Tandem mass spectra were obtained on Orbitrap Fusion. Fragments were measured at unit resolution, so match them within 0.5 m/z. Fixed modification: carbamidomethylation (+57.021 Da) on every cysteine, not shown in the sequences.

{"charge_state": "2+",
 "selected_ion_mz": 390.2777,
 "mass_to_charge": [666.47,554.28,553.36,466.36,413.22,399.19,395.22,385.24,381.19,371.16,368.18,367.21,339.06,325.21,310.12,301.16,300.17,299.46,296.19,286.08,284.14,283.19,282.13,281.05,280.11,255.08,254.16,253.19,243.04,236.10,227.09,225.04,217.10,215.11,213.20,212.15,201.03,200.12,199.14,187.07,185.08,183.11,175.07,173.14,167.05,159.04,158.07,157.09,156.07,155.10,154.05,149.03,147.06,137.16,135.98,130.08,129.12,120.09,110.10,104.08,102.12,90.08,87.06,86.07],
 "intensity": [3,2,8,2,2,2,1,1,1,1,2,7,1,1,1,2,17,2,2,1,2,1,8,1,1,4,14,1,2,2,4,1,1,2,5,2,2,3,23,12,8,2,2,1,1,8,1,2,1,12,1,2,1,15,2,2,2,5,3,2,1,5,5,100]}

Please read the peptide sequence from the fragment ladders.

At charge 2+, a precursor m/z of 390.2777 gives a neutral mass of 778.541 Da.

Start at 19.018 (water plus a proton) and follow the y series from the C-terminus:
y(n) 155.10: +136.08 = unidentified residues
y(n) 254.16: +99.06 = V
y(n) 367.21: +113.05 = L/I
y(n) 466.36: +99.15 = V
y(n) 553.36: +87.00 = S
y(n) 666.47: +113.11 = L/I
The last y ion falls 113.08 short of MH+, which corresponds to L/I

b series, N-terminal residue first, counted from a proton (1.007):
b2 227.09: +226.08 = perhaps E + P, or L/I + L/I (order unknown)
b(n) 413.22: +186.13 = perhaps W, or A + D, or E + G, or S + V (order unknown)
How far from the last b ion to MH+ minus water? 348.32 = unidentified residues

The steps fix LLSVLV[gap 136.08], where a mass stands for residues that they leave open. Read L as L or I.

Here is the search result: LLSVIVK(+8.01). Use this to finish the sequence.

K(+8.01) accounts for the 136.08 gap (calc. 136.109).
Its calculated mass is 778.541 Da, and the precursor gives 778.541.

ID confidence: firm, 98%
Marked peaks: 155.10 is y(1) | 254.16 is y(2) | 367.21 is y(3) | 466.36 is y(4) | 553.36 is y(5) | 666.47 is y(6) | 227.09 is b(2) | 413.22 is b(4) | 137.16 is y(1)-H2O | 236.10 is y(2)-H2O | 199.14 is a(2) | 368.18 is y(3) isotope | 554.28 is y(5) isotope